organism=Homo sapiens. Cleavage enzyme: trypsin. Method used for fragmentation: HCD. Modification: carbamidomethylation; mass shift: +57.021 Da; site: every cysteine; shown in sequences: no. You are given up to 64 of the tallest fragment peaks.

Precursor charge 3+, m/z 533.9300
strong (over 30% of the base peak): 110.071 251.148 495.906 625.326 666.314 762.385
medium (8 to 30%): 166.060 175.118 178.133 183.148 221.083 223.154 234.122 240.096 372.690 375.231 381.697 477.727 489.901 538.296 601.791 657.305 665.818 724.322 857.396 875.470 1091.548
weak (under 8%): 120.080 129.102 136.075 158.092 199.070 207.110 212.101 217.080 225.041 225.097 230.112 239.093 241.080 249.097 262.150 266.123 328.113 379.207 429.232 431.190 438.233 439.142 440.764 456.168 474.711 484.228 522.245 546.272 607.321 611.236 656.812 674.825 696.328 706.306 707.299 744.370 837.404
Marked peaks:
* 175.118 = y1 +R
* 262.150 = y2 +S
* 375.231 = y3 +L
* 538.296 = y4 +Y
* 625.326 = y5 +S
* 762.385 = y6 +H
* 381.697 = y6²⁺
* 875.470 = y7 +L
* 438.233 = y7²⁺
* 1091.548 = y9 +SE
* 546.272 = y9²⁺
* 674.825 = y11²⁺ +QE
* 495.906 = y12³⁺ +H
* 251.148 = b2 +IH
* 379.207 = b3 +Q
* 724.322 = b6 +ESE
* 837.404 = b7 +L
* 158.092 = y1-NH3
* 607.321 = y5-H2O
* 744.370 = y6-H2O
* 372.690 = y6-H2O²⁺
* 429.232 = y7-H2O²⁺
* 601.791 = y10-H2O²⁺
* 665.818 = y11-H2O²⁺
* 666.314 = y11-NH3²⁺
* 706.306 = b6-H2O
* 707.299 = b6-NH3
* 522.245 = b9-H2O²⁺
* 223.154 = a2
* 696.328 = a6
* 199.070 = internal ES-H2O
* 217.080 = internal ES
* 225.097 = internal HS
* 266.123 = internal HQ
* 110.071 = immonium H
* 136.075 = immonium Y
Assignment: IHQESELHSYLSR as its M+1 isotope
Reliability: fairly confident
Modified residues: none | Intensity explained: 72% | Cleavages seen: 11 of 12 | Source protein: E3 ubiquitin-protein ligase CHIP (STUB1, Q9UNE7) | Observed mass: 1598.768 Da (M+1 peak)